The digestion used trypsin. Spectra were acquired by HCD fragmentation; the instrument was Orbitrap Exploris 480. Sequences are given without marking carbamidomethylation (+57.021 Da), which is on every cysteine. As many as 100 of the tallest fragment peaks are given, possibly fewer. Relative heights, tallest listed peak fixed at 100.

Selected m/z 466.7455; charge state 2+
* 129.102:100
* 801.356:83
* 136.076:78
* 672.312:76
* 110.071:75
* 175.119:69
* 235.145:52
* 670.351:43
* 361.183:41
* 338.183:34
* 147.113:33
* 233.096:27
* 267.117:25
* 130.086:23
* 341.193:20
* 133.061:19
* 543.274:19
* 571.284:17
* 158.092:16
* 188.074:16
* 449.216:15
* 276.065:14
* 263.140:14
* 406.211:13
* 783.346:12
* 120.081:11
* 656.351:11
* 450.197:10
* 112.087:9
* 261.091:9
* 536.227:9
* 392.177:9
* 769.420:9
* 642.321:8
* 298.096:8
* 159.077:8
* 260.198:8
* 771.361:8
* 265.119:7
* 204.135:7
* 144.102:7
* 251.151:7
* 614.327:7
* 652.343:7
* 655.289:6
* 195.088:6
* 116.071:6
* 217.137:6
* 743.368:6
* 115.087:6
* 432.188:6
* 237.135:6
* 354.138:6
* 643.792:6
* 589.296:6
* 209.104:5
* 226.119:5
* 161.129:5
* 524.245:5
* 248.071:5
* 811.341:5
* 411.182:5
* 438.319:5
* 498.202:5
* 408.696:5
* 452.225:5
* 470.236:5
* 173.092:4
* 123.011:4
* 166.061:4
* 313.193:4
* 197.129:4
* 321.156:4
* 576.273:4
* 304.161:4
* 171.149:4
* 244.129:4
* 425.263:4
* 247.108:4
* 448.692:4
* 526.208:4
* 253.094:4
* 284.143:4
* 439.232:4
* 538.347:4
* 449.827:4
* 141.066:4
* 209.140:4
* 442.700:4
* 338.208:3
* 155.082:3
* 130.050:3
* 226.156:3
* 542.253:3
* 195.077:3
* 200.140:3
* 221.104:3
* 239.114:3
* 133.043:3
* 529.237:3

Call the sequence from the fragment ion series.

At charge 2+, a precursor m/z of 466.7455 gives a neutral mass of 931.476 Da.

y series, read from the C-terminus, beginning at water plus a proton (19.018):
y1 147.113: +128.095 = K
y2 204.135: +57.022 = G
y3 341.193: +137.058 = H
y4 470.236: +129.043 = E
y5 571.284: +101.048 = T
y6 670.351: +99.067 = V
y7 769.420: +99.069 = V
MH+ minus the last y ion: 163.06 = Y

Assigned peptide YVVTEHGK, theoretical mass 931.476 Da.

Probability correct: 99%
Fragment matches:
mz,ion
110.071,imm H
129.102,y1-H2O
130.086,y1-NH3
136.076,imm Y
147.113,y1
204.135,y2
235.145,a2
263.140,b2
341.193,y3
452.225,y4-H2O
470.236,y4
571.284,y5
652.343,y6-H2O
670.351,y6
769.420,y7